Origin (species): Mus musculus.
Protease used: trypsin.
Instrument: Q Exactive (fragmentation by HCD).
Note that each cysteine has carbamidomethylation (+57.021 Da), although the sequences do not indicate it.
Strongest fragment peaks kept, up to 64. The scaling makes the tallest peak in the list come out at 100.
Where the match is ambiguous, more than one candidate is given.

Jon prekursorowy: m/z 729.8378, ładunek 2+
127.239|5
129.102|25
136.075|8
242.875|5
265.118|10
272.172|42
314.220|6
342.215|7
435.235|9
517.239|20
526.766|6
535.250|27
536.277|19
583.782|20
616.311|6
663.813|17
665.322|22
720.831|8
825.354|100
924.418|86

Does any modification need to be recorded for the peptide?
Yes; a diglycine remnant of ubiquitin on K3.

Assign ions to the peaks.
y2 272.172
y3 435.235
y4 536.277
y5 665.322
y6 825.354
y7 924.418
y8(2+) 583.782
b3 535.250
b3-H2O 517.239
b4-H2O 616.311
a2 265.118
p-H2O(2+) 720.831
int(K[GG]V-CO) 314.220
int(K[GG]V) 342.215
immonium Y 136.075

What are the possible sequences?
EYK[GG]VCETYPR
How sure: secure

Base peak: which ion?
mz=825.354; ion=y6; description=the last 6 residues (CETYPR), charge 1+